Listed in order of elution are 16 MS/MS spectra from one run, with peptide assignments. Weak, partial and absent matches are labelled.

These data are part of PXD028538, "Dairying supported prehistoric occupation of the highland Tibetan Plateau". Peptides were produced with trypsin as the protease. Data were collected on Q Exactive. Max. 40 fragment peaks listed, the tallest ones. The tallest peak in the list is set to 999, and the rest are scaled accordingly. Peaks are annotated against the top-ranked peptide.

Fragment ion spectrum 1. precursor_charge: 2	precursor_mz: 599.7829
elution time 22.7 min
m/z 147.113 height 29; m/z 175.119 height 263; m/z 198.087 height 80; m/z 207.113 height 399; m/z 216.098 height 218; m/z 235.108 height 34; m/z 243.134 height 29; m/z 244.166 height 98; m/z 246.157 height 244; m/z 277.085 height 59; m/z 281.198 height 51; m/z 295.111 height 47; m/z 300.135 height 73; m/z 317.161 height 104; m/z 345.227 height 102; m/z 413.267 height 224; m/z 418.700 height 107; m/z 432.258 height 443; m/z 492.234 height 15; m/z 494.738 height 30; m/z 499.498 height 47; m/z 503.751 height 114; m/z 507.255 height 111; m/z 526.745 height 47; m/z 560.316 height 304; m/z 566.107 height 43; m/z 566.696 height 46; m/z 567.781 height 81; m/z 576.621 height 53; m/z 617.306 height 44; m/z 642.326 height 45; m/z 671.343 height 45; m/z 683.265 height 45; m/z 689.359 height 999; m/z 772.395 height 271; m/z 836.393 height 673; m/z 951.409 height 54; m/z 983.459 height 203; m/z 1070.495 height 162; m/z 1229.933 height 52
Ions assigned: y1 (175.119) | y2 (246.157) | y3 (345.227) | y4 (432.258) | y5 (560.316) | y6 (689.359) | y7 (836.393) | y7++ (418.700) | y8 (983.459) | y8++ (492.234) | y9 (1070.495) | b3 (216.098) | y6-H2O (671.343) | y7-CH4SO (772.395) | y9-H2O++ (526.745) | b3-H2O (198.087) | precursor-CH4SO++ (567.781) | SF-CO internal (207.113) | SF internal (235.108) | M[Oxidation]Q[Deamidated] internal (277.085) | FM[Oxidation] internal (295.111)
Proposed sequence: GASFM[Oxidation]Q[Deamidated]QSVAR (prob. 98%)
Molecular formula: C49H79N15O18S
Mass error: +5.4 ppm
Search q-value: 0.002

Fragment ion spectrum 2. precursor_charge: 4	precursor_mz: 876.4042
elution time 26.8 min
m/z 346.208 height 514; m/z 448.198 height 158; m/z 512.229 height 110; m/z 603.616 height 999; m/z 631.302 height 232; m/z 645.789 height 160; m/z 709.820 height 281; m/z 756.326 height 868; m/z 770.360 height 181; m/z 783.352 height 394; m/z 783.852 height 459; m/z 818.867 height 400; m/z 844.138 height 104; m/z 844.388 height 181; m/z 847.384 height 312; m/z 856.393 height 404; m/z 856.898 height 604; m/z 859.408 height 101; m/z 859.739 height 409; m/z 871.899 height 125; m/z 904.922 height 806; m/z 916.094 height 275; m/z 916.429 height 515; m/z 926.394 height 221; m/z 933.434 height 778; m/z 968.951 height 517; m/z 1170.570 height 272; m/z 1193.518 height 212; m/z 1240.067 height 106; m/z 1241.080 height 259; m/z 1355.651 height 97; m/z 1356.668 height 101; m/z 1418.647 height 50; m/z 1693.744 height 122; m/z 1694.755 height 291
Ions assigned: none
Proposed sequence: unknown

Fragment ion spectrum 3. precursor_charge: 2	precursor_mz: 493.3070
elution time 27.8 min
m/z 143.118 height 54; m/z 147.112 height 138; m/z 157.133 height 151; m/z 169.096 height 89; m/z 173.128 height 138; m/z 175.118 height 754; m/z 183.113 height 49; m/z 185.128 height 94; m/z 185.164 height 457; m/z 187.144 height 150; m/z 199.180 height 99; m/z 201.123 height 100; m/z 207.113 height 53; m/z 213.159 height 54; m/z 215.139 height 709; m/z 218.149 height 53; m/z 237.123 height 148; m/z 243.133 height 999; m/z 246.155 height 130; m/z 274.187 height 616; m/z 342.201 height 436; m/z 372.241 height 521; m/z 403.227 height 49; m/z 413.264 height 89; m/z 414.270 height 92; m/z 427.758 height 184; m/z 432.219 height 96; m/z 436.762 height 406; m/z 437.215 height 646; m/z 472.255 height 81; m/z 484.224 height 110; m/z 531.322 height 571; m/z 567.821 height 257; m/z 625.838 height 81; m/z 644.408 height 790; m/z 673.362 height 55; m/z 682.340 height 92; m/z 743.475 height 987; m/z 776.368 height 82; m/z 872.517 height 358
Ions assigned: y1 (175.118) | y2 (274.187) | y3 (403.227) | y4 (531.322) | y5 (644.408) | y6 (743.475) | y6++ (372.241) | y7 (872.517) | y7++ (436.762) | b2 (243.133) | b3 (342.201) | y7-H2O++ (427.758) | a2 (215.139) | VI-CO internal (185.164) | VI internal (213.159)
Proposed sequence: IQ[Deamidated]VIKEVR (prob. 99%)
Molecular formula: C44H80N12O13
Mass error: +2.7 ppm
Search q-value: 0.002

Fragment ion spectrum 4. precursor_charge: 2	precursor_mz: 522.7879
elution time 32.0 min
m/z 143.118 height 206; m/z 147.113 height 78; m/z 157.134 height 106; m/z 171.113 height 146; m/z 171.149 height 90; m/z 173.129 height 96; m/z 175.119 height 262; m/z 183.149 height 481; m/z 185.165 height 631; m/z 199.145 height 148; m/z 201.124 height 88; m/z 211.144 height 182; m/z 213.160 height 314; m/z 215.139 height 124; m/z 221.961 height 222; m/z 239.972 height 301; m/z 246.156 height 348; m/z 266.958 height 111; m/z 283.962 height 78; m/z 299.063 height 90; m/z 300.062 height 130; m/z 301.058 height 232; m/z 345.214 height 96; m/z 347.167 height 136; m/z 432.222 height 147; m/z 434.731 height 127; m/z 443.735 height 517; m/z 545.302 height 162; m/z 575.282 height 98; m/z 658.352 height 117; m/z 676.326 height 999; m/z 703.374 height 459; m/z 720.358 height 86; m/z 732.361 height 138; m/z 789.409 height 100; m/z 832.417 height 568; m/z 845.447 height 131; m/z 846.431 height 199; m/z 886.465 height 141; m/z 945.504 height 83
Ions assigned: y1 (175.119) | y2 (246.156) | y4 (432.222) | y5 (545.302) | y7 (703.374) | y8 (832.417) | y9 (945.504) | b2 (213.160) | a2 (185.165)
Proposed sequence: VIESAIAN[Deamidated]AR (prob. 50%); else VLESAIAN[Deamidated]AR (prob. 50%)
Mass alone cannot separate the I and L versions.

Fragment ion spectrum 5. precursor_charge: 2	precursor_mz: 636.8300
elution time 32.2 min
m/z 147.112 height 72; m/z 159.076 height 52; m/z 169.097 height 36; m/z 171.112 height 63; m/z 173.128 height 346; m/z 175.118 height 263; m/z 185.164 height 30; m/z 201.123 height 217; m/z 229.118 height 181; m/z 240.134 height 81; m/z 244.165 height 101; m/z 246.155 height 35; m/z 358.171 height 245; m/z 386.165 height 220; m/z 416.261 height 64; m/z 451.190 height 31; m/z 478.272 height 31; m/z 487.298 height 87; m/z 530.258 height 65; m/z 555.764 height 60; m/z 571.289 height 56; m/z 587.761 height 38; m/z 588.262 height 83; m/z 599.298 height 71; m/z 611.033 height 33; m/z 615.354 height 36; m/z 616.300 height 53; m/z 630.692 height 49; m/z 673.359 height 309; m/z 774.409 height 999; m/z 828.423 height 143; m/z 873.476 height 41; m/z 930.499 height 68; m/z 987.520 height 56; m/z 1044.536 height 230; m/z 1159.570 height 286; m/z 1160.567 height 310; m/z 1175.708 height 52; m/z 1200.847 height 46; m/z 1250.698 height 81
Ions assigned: y1 (175.118) | y4 (416.261) | y5 (487.298) | y7 (673.359) | y8 (774.409) | y9 (873.476) | y10 (930.499) | y11 (987.520) | y12 (1044.536) | y13 (1159.570) | b2 (229.118) | a2 (201.123) | TG internal (159.076) | y13 13C (1160.567)
Proposed sequence: IDGGGVTGQ[Deamidated]AGALR (prob. 80%)

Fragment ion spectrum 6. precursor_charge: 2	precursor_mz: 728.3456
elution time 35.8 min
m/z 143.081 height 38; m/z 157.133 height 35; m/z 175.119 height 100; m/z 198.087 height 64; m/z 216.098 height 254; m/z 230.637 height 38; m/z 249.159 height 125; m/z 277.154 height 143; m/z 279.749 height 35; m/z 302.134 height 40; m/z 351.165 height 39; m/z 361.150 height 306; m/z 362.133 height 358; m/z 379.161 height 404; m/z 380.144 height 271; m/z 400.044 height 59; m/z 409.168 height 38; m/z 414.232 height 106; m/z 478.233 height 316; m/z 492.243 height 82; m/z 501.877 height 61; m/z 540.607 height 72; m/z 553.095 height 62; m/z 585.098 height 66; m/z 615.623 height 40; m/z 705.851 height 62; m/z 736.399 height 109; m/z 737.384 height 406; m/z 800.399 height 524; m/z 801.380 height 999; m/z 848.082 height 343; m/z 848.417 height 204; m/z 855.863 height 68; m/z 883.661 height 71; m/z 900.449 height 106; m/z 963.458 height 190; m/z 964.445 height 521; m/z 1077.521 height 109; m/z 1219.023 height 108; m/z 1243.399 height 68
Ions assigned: y4 (478.233) | y7 (801.380) | y8 (964.445) | y9 (1077.521) | b2 (216.098) | b3 (379.161) | b4 (492.243) | y4-CH4SO (414.232) | y7-CH4SO (737.384) | y8-CH4SO (900.449) | b2-H2O (198.087) | b3-H2O (361.150) | b3-NH3 (362.133) | a3 (351.165) | YI-CO internal (249.159) | YI internal (277.154)
Proposed sequence: NTYIYPPQ[Deamidated]PSM[Oxidation]K (prob. 65%); else NTYIYPPQ[Deamidated]P[Oxidation]SMK (prob. 15%)
Localization is not certain.

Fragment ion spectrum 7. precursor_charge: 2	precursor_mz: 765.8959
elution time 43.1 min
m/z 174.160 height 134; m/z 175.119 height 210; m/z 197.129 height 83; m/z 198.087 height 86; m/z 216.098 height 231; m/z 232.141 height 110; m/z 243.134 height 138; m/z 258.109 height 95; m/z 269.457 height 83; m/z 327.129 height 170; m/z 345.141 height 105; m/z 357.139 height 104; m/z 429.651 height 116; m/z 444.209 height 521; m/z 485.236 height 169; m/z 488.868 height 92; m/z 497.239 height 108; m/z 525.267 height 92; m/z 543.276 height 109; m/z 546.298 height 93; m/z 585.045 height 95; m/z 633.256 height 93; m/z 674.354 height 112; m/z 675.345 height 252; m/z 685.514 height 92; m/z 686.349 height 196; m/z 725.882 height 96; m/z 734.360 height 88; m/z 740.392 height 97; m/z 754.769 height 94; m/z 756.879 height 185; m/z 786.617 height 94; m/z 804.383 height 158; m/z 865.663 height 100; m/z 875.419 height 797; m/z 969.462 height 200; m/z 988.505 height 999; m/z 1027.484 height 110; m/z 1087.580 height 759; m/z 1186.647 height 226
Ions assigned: y1 (175.119) | y2 (232.141) | y5 (546.298) | y6 (675.345) | y7 (804.383) | y8 (875.419) | y9 (988.505) | y10 (1087.580) | y11 (1186.647) | b2 (216.098) | b3 (345.141) | b4 (444.209) | b5 (543.276) | b2-H2O (198.087) | b3-H2O (327.129) | b5-H2O (525.267) | precursor-H2O++ (756.879)
Proposed sequence: NTQ[Deamidated]VVLAEESNIGR (prob. 90%)
Molecular formula: C63H107N19O25
Mass error: +5.7 ppm
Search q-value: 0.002

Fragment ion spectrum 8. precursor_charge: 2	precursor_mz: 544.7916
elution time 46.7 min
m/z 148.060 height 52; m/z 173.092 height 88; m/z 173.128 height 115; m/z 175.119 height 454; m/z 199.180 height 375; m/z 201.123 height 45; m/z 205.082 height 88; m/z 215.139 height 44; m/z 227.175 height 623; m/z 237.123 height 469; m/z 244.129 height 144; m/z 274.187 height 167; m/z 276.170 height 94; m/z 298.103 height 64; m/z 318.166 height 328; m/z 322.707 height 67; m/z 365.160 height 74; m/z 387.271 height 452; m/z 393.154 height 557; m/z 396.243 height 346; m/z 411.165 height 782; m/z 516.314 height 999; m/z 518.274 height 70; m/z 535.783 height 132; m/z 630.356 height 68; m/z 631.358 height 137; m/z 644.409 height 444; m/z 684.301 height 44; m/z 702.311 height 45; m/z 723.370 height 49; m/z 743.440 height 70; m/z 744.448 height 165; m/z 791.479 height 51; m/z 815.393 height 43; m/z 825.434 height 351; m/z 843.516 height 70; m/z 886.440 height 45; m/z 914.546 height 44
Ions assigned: y1 (175.119) | y2 (274.187) | y3 (387.271) | y4 (516.314) | y5 (630.356) | y6 (743.440) | b6 (702.311) | b7 (815.393) | b6-H2O (684.301) | precursor-H2O++ (535.783)
Proposed sequence: M[Oxidation]PTINQ[Deamidated]LVR (prob. 90%); else MP[Oxidation]TINQ[Deamidated]LVR (prob. 5%)
Localization is not certain.
Molecular formula: C46H81N13O15S
Mass error: -0.9 ppm
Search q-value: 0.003

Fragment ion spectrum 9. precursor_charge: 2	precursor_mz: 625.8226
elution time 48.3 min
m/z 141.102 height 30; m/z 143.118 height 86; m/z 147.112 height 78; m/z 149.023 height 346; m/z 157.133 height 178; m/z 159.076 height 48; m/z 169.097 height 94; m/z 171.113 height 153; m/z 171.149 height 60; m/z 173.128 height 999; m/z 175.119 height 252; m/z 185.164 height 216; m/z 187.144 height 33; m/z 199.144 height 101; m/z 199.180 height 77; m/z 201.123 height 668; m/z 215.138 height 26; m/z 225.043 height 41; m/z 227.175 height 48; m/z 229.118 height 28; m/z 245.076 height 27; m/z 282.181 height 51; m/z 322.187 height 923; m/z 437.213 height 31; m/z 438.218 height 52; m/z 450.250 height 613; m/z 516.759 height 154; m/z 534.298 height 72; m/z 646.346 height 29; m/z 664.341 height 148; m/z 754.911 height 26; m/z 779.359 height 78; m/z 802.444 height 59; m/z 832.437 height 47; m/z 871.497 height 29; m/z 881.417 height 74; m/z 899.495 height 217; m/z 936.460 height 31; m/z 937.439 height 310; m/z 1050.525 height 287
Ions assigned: y1 (175.119) | y2 (322.187) | y3 (437.213) | y5 (664.341) | y6 (779.359) | y8 (937.439) | y9 (1050.525) | b2 (201.123) | y9-H2O++ (516.759) | a2 (173.128) | LG-CO internal (143.118) | GT internal (159.076) | LG internal (171.113) | ID internal (229.118)
Proposed sequence: TVLGTN[Deamidated]NIDFR (prob. 98%)
Molecular formula: C54H87N15O19
Mass error: +0.3 ppm
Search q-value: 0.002

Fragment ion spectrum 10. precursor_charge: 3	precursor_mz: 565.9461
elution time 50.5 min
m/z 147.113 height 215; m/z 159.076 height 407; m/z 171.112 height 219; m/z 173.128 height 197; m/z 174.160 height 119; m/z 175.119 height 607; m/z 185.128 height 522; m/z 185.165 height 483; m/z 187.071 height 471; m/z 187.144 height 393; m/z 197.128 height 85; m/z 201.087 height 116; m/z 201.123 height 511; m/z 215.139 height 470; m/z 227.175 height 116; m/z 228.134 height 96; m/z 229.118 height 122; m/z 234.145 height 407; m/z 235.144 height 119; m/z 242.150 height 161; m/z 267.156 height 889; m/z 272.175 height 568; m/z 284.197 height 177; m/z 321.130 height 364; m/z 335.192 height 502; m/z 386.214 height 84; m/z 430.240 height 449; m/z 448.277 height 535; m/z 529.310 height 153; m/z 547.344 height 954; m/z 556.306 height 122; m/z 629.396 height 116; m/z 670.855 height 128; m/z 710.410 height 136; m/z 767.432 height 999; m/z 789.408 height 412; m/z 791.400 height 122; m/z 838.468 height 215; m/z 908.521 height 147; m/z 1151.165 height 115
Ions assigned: y1 (147.113) | y2 (234.145) | y3 (335.192) | y4 (448.277) | y5 (547.344) | y6 (710.410) | y7 (767.432) | y8 (838.468) | a2 (272.175)
Proposed sequence: WIAEN[Deamidated]GGEAGYVITSK (prob. 90%)
Molecular formula: C76H114N18O26
Mass error: +0.8 ppm

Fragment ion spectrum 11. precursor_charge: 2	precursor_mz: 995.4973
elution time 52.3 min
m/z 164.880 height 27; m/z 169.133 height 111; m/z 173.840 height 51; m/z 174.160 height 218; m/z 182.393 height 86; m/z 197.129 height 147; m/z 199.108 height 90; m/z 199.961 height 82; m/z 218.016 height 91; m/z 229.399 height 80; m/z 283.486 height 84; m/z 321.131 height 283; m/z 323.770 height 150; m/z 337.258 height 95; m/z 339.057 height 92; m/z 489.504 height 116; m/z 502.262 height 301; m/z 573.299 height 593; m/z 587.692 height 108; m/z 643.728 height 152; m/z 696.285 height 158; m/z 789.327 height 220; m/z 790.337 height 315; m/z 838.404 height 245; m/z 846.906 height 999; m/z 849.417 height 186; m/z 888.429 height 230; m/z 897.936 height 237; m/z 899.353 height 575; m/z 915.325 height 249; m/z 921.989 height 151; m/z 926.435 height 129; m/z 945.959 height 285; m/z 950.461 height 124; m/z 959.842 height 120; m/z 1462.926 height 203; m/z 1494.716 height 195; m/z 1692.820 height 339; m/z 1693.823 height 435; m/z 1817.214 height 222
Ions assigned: y4 (502.262) | y5 (573.299) | y7 (849.417) | y8 (950.461) | y14 (1494.716) | y16 (1692.820) | y16++ (846.906) | y18++ (945.959) | b2 (197.129) | y16-NH3++ (838.404) | y17-H2O++ (888.429) | a2 (169.133) | PT internal (199.108) | y16 13C (1693.823)
Proposed sequence: VPTPTGSATDLTFEAPRET (prob. 90%)
Molecular formula: C86H136N22O32
Mass error: +5.5 ppm

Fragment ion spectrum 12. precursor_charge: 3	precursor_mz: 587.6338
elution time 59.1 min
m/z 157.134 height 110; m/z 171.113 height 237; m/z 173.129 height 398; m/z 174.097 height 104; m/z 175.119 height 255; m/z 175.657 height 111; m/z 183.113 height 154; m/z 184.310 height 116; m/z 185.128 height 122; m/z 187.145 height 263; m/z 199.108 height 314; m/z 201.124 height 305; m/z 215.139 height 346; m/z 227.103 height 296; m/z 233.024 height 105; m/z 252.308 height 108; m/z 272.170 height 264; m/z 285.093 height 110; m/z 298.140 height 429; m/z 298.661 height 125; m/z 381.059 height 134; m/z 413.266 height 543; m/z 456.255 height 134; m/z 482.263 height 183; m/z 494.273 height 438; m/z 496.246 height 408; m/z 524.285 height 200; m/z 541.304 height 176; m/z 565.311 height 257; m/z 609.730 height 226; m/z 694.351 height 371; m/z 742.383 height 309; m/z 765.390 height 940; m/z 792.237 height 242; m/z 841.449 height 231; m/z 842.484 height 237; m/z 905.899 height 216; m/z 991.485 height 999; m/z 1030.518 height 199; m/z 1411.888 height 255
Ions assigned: y1 (175.119) | y4 (494.273) | y5 (565.311) | y6 (694.351) | y7 (765.390) | y9 (991.485) | y9++ (496.246) | b2 (201.124) | b2-H2O (183.113) | a2 (173.129) | LA-CO internal (157.134) | LA internal (185.128) | PE-CO internal (199.108) | PE internal (227.103) | PAE internal (298.140) | PAELA internal (482.263)
Proposed sequence: VTSPAELAPEAEAFTAR picked at isotope +1 (prob. 90%)
Molecular formula: C77H122N20O27
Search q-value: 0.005

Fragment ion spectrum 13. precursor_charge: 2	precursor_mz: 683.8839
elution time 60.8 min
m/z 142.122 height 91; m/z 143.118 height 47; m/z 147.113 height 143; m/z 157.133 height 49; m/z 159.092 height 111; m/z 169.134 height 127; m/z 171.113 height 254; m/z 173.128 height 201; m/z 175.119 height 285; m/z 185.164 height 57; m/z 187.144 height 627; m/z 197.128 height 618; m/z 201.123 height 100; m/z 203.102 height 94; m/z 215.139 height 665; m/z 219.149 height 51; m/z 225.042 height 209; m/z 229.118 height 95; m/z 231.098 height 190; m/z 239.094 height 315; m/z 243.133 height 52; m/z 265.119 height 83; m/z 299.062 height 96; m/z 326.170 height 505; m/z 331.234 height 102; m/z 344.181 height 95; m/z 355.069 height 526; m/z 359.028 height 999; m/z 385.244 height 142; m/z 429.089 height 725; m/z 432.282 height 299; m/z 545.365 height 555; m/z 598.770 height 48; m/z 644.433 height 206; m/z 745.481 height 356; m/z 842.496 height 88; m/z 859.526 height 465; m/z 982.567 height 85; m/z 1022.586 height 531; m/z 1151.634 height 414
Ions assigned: y1 (147.113) | y3 (331.234) | y4 (432.282) | y5 (545.365) | y6 (644.433) | y7 (745.481) | y8 (859.526) | y9 (1022.586) | y10 (1151.634) | b2 (215.139) | b3 (344.181) | y8-NH3 (842.496) | b2-H2O (197.128) | b3-H2O (326.170) | a2 (187.144) | TV-CO internal (173.128) | TV internal (201.123) | TE-CO internal (203.102) | TE internal (231.098) | VLTA internal (385.244)
Proposed sequence: LTEYNTVLTALK picked at isotope +1 (prob. 99%)
Molecular formula: C62H104N14O20
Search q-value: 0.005

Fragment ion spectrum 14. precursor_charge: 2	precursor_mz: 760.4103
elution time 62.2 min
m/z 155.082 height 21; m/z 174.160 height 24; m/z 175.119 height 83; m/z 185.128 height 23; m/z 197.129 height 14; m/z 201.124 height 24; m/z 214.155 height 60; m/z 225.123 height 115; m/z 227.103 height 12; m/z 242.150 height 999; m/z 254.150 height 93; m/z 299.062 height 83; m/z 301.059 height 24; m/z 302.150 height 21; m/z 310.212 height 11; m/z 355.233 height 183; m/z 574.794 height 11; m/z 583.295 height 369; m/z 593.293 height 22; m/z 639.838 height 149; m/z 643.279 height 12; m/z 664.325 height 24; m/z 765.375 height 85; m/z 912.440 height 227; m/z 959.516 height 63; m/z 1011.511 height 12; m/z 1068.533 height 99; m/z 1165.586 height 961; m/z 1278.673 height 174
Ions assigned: y1 (175.119) | y5 (593.293) | y6 (664.325) | y7 (765.375) | y8 (912.440) | y9 (1011.511) | y10 (1068.533) | y11 (1165.586) | y11++ (583.295) | y12 (1278.673) | y12++ (639.838) | b2 (242.150) | b3 (355.233) | b2-NH3 (225.123) | a2 (214.155) | PG internal (155.082) | PGV internal (254.150)
Proposed sequence: IQLPGVFTASTTQ[Deamidated]R (prob. 95%)
Molecular formula: C67H110N18O22
Mass error: +1.2 ppm
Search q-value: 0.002

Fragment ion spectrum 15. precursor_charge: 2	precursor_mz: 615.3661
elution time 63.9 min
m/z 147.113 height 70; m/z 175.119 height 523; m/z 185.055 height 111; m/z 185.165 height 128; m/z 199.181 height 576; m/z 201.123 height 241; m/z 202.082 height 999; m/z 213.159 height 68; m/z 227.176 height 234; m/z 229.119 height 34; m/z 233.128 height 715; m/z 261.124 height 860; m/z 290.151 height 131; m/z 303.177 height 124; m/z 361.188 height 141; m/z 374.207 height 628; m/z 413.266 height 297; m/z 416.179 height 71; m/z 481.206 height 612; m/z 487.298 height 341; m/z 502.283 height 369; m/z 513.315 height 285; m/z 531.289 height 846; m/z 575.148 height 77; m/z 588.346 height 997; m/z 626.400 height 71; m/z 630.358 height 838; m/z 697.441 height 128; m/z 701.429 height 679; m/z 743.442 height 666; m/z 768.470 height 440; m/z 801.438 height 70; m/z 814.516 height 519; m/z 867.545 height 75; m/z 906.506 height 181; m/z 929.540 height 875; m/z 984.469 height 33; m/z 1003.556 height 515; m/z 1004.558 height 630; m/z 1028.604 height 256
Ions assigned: y1 (175.119) | y5 (531.289) | y6 (630.358) | y7 (743.442) | y8 (906.506) | y9 (1003.556) | y9++ (502.283) | b2 (227.176) | a2 (199.181) | LPY internal (374.207) | y9 13C (1004.558)
Proposed sequence: LLPYIVGVAQ[Deamidated]R (prob. 75%)

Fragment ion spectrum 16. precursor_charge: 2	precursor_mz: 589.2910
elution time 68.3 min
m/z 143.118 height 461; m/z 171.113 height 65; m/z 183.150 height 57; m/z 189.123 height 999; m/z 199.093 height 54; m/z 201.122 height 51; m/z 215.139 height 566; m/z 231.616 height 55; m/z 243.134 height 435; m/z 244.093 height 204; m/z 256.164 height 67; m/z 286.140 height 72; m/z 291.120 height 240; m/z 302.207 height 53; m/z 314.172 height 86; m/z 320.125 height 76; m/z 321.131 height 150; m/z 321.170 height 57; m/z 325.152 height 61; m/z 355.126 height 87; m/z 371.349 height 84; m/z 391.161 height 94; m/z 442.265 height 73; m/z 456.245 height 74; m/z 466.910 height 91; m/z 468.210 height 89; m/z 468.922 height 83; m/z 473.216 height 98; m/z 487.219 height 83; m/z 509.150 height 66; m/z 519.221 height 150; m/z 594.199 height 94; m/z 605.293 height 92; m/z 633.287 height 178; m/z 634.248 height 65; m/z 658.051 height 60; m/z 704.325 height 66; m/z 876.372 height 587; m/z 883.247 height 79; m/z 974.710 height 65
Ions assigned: y2 (189.123) | y3 (302.207) | b2 (243.134) | b3 (314.172) | b6 (633.287) | b7 (704.325) | b9 (876.372) | y2-H2O (171.113) | y5-H2O (456.245) | b5-H2O (468.210) | a2 (215.139) | a6 (605.293) | AGD internal (244.093) | GDL internal (286.140) | GDF internal (320.125) | AGDF internal (391.161)
Proposed sequence: LEAGDFAGDLGL (prob. 99%)
Molecular formula: C52H80N12O19
Mass error: +1.0 ppm